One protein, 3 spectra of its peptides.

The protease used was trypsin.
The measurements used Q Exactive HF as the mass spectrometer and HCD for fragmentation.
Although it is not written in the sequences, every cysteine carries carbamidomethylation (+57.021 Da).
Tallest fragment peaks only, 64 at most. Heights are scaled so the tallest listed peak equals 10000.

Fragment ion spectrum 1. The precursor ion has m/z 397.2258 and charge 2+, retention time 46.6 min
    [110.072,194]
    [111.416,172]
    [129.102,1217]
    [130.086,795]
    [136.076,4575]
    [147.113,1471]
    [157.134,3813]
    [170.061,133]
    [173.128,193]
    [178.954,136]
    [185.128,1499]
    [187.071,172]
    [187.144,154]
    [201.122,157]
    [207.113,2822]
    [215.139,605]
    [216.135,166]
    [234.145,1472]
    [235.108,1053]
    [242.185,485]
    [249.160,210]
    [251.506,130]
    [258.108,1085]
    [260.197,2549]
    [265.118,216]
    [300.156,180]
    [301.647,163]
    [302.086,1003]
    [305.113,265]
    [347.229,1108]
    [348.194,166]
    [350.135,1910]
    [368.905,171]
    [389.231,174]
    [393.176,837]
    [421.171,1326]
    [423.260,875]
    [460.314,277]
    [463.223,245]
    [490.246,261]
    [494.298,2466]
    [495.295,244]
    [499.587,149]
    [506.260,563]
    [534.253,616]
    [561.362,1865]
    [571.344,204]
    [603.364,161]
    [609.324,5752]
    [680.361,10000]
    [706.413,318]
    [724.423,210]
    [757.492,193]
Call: IADAYLK
ID confidence: almost certain, 99%
Other possibilities: -
Ion assignments: 147.113 y1; 260.197 y2; 423.260 y3; 494.298 y4; 609.324 y5; 680.361 y6; 185.128 b2; 300.156 b3; 534.253 b5; 129.102 y1-H2O; 130.086 y1-NH3; 242.185 y2-H2O; 157.134 a2; 506.260 a5; 187.071 internal AD; 207.113 internal AY-CO; 235.108 internal AY; 258.108 internal ADA; 348.194 internal AYL; 350.135 internal DAY; 421.171 internal ADAY; 136.076 imm(Y)

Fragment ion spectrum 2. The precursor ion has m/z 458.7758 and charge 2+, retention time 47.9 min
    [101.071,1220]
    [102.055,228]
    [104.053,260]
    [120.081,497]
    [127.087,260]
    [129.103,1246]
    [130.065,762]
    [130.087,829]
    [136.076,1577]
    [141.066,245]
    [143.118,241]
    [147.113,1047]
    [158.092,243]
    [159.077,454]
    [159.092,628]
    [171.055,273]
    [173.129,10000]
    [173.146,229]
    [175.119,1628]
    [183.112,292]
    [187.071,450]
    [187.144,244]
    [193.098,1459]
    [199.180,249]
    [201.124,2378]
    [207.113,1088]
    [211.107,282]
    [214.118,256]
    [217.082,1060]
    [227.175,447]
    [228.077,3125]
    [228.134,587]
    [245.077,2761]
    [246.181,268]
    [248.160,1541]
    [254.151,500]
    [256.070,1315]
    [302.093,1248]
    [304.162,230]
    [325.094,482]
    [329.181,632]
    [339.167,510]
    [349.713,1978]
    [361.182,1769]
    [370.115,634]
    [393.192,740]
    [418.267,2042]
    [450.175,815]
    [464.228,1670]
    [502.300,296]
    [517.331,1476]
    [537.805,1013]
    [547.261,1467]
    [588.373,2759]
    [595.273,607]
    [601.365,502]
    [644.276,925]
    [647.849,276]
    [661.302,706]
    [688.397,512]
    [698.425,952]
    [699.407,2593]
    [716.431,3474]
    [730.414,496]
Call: SLQAVGITK
ID confidence: almost certain, 99%
Other possibilities: -
Ion assignments: 147.113 y1; 248.160 y2; 418.267 y4; 517.331 y5; 588.373 y6; 716.431 y7; 201.124 b2; 329.181 b3; 129.103 y1-H2O; 130.087 y1-NH3; 698.425 y7-H2O; 699.407 y7-NH3; 349.713 y7-H2O++; 183.112 b2-H2O; 173.129 a2; 228.134 internal AVG; 101.071 imm(Q)

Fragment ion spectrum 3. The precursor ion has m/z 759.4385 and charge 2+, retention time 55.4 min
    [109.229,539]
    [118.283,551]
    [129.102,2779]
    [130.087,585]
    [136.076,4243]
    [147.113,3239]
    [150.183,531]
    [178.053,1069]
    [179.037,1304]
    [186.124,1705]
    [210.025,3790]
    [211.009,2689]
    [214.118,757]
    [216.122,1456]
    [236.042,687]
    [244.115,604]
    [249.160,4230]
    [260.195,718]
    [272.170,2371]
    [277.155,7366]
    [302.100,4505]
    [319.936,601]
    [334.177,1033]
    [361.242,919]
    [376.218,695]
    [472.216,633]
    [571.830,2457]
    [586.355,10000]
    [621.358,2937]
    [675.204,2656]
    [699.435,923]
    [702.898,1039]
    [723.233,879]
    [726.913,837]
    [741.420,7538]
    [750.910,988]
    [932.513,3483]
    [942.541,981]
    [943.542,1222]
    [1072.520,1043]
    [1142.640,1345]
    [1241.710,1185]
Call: IYVNSNKIPQTLK
ID confidence: almost certain, 99%
Other possibilities: -
Ion assignments: 147.113 y1; 260.195 y2; 361.242 y3; 586.355 y5; 699.435 y6; 1142.640 y10; 571.830 y10++; 1241.710 y11; 621.358 y11++; 702.898 y12++; 277.155 b2; 376.218 b3; 932.513 b8; 129.102 y1-H2O; 130.087 y1-NH3; 249.160 a2; 750.910 precursor-NH3++; 186.124 internal VN-CO; 214.118 internal VN; 136.076 imm(Y)

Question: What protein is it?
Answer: Carboxypeptidase (BSQ49_07200, A0A3S6QPQ1, Liquorilactobacillus hordei).

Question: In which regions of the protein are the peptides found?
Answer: IYVNSNKIPQTLK (95-107), IADAYLK (299-305), SLQAVGITK (461-469).

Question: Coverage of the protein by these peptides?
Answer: 4% (29 of 760 residues).